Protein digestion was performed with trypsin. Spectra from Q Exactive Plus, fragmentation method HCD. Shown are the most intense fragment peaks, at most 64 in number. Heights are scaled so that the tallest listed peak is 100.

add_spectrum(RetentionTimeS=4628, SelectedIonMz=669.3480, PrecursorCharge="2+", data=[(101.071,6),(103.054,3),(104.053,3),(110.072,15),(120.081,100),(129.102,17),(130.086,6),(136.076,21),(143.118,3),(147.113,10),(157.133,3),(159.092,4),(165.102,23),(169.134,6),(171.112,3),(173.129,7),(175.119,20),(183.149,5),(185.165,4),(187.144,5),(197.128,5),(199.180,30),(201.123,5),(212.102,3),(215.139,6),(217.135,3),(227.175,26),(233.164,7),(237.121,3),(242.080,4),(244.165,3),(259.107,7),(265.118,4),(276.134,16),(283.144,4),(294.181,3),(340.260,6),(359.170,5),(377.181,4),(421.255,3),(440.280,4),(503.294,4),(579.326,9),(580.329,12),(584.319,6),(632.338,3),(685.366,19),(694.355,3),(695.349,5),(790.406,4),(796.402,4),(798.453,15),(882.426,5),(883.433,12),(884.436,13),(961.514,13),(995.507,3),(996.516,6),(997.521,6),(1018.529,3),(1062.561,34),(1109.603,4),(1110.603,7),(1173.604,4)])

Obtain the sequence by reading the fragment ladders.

The precursor at m/z 669.3480, charge 2+, has a neutral mass of 1336.681 Da.

y series | from C-terminus | start H2O + H+ (19.018):
y1 175.119: +156.101 = R
y3 421.255: +246.136 = a gap (could be F + V, in either order)
y4 584.319: +163.064 = Y
y5 685.366: +101.047 = T
y6 798.453: +113.087 = L/I
y7 961.514: +163.061 = Y
y8 1062.561: +101.047 = T
Taking the last y ion from MH+ leaves 275.13 = a gap (could be F + Q, or K + M(+15.99), in either order)

b series | from N-terminus | start H+ (1.007):
b2 276.134: +275.127 = a gap (could be F + Q, or K + M(+15.99), in either order)
b3 377.181: +101.047 = T

What the steps support is {275.127}TYLTY{246.136}R; they leave the rest open. Each L may be isoleucine.

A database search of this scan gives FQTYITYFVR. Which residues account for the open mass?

275.127: FQ, 275.127 by calculation
246.136: FV, 246.137 by calculation
Total: 1336.682 Da calculated, 1336.681 Da from the precursor.

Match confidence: 99%
Fragment matches:
  101.071 Imm-Q
  120.081 Imm-F
  136.076 Imm-Y
  175.119 y1
  187.144 int. IT-CO
  197.128 int. IT-H2O
  215.139 int. IT
  237.121 int. TY-CO
  259.107 b2-NH3
  265.118 int. TY
  276.134 b2
  359.170 b3-H2O
  377.181 b3
  421.255 y3
  584.319 y4
  685.366 y5
  798.453 y6
  961.514 y7
  1062.561 y8